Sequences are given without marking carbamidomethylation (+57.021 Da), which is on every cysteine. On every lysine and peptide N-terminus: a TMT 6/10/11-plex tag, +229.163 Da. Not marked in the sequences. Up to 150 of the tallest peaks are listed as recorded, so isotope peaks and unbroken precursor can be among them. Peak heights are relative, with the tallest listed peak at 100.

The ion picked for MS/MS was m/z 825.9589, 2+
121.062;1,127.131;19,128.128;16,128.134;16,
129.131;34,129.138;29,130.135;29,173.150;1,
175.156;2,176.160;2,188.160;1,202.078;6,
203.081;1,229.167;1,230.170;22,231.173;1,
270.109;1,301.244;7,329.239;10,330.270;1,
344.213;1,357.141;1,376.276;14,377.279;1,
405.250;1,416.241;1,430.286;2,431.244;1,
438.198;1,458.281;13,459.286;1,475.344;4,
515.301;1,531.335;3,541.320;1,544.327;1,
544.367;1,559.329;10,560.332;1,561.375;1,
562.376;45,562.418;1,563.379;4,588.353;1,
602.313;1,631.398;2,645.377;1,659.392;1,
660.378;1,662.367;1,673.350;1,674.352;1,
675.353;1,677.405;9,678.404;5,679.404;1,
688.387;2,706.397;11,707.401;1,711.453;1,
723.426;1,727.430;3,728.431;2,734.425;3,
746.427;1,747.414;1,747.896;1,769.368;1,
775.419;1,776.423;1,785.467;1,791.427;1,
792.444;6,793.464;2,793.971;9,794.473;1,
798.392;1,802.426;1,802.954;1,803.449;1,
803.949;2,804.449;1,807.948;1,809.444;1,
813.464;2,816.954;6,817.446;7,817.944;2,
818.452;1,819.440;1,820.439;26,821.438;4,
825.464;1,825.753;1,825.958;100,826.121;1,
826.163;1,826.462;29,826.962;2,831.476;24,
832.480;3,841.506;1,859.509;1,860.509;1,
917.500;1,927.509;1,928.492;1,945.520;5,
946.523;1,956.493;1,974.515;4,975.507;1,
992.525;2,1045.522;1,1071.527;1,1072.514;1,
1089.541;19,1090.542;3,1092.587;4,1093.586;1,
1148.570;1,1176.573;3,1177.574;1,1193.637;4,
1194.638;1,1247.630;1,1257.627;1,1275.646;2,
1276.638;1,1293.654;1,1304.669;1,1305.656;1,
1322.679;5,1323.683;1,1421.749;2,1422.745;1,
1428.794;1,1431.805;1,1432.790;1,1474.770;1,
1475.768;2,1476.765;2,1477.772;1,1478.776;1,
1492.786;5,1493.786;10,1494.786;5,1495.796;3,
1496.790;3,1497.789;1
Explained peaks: 376.276 -> y1+ +K; 475.344 -> y2+ +V; 562.376 -> y3+ +S; 677.405 -> y4+ +N[Deamidated]; 734.425 -> y5+ +G; 831.476 -> y6+ +P; 416.241 -> y6++; 945.520 -> y7+ +N; 1092.587 -> y8+ +F; 1193.637 -> y9+ +T; 1322.679 -> y10+ +E; 329.239 -> b1+ +V; 458.281 -> b2+ +E; 559.329 -> b3+ +T; 706.397 -> b4+ +F; 820.439 -> b5+ +N; 917.500 -> b6+ +P; 974.515 -> b7+ +G; 1089.541 -> b8+ +N[Deamidated]; 1176.573 -> b9+ +S; 1275.646 -> b10+ +V; 544.367 -> y3-H2O+; 659.392 -> y4-H2O+; 660.378 -> y4-NH3+; 813.464 -> y6-H2O+; 927.509 -> y7-H2O+; 928.492 -> y7-NH3+; 1304.669 -> y10-H2O+; 1305.656 -> y10-NH3+; 541.320 -> b3-H2O+; 688.387 -> b4-H2O+; 802.426 -> b5-H2O+; 1071.527 -> b8-H2O+; 1072.514 -> b8-NH3+; 1257.627 -> b10-H2O+; 301.244 -> a1+; 430.286 -> a2+; 531.335 -> a3+; 678.404 -> a4+; 792.444 -> a5+; 946.523 -> a7+; 816.954 -> precursor-H2O++; 817.446 -> precursor-NH3++; 825.958 -> precursor++; 270.109 -> internal-PGN[Deamidated]; 357.141 -> internal-PGN[Deamidated]S; 230.170 -> intact tag; 127.131 -> reporter ion; 128.128 -> reporter ion; 128.134 -> reporter ion; 129.131 -> reporter ion; 129.138 -> reporter ion; 130.135 -> reporter ion; 231.173 -> intact tag 13C; 377.279 -> y1+ 13C; 459.286 -> b2+ 13C; 560.332 -> b3+ 13C; 563.379 -> y3+ 13C; 679.404 -> a4+ 13C; 707.401 -> b4+ 13C; 817.944 -> precursor-NH3++ 13C; 818.452 -> precursor-NH3++ 13C2; 821.438 -> b5+ 13C; 826.462 -> precursor++ 13C; 826.962 -> precursor++ 13C2; 832.480 -> y6+ 13C; 1090.542 -> b8+ 13C; 1093.586 -> y8+ 13C; 1177.574 -> b9+ 13C; 1194.638 -> y9+ 13C; 1323.683 -> y10+ 13C
Best hit: VETFNPGN[Deamidated]SVK - 99%
Theoretical neutral mass: 1649.9030 Da | Precursor mass error: +0.1 ppm | Cleavages seen: 10 of 10 | Order not fixed by the main ion series: none

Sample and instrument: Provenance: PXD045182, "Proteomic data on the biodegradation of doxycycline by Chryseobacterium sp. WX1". The sample under study is from Chryseobacterium sp. P567. Sample details: strain: WX1; material: cells; time: 24 h; medium: doxycycline degradation medium. Digested with trypsin. Fragmentation by HCD; spectra measured on Orbitrap Exploris 480.